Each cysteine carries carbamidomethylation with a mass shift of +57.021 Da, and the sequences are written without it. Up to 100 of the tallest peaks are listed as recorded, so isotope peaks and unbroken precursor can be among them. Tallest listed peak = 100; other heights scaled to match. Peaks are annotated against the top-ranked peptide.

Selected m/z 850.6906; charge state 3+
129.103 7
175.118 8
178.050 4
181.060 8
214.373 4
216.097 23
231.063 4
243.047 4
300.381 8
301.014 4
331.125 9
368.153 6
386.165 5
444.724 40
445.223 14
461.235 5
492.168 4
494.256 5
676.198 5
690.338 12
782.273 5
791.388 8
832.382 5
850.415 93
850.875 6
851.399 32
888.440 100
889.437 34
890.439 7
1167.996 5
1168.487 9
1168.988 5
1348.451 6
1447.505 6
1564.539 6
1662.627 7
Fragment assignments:
y8 888.44
y8^2 444.72
y8 13C 889.44
b2 216.10
y8^2 13C 445.22
y6 690.34
b3 331.13
y7 791.39
y8 13C2 890.44
y1-H2O 129.10
b15 1662.63
int(QEQ-H2O) 368.15
y21^2 1168.00
y4 461.24
b14^2 782.27
b6 676.20
int(QEQ) 386.17
y9^2 494.26
int(DD) 231.06
Interpretation: SQDDDDDKLGN(deam)DDEVPTTQEQGK (75%)
Observed mass: 2549.050 Da

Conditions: Sample species: Arabidopsis thaliana. The sample: strain: Col-0; genotype: wild type; material: thylakoid grana fraction. Proteins were cut into peptides with trypsin. MS instrument: Q Exactive | fragmentation: HCD.